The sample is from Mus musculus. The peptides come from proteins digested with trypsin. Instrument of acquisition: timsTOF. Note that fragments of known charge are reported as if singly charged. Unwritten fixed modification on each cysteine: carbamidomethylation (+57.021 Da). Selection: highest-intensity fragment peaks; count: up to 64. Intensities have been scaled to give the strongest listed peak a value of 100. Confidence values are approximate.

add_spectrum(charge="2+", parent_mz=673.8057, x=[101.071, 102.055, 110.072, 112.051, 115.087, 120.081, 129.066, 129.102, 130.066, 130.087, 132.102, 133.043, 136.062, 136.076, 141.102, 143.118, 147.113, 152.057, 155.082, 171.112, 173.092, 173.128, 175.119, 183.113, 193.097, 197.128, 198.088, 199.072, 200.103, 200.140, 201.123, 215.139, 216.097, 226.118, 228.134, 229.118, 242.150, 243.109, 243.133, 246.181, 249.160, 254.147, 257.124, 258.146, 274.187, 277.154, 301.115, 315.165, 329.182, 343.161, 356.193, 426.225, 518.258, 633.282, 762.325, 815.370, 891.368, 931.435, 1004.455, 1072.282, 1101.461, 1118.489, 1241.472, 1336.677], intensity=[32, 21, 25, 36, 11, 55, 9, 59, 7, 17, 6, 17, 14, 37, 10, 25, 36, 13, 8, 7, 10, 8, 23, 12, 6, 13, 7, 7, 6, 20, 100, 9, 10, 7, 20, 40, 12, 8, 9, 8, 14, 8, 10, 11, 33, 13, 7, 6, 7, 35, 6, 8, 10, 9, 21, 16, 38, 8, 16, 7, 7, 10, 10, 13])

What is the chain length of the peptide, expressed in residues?
Residue count: 11.

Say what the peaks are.
y1 +K: 147.113
y4 +NQE: 518.258
y5 +D: 633.282
y6 +E: 762.325
y7 +E: 891.368
y8 +L: 1004.455
y9 +N: 1118.489
b2 +DL: 229.118
b3 +N: 343.161
y1-H2O: 129.102
y1-NH3: 130.087
y2-H2O: 258.146
y9-NH3: 1101.461
a2: 201.123
a3: 315.165
Imm-Q: 101.071
Imm-E: 102.055

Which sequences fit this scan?
DLNLEEDNQEK (prob. 0.99)

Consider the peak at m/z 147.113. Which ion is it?
The ion y1 accounts for m/z 147.113: the last residue (K), charge 1+.

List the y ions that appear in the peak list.
y1, y4, y5, y6, y7, y8 and y9.

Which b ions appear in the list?
b2 and b3.

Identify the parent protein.
Interferon-activable protein 205-A (Ifi205a, Q8CGE8), residues 32 to 42.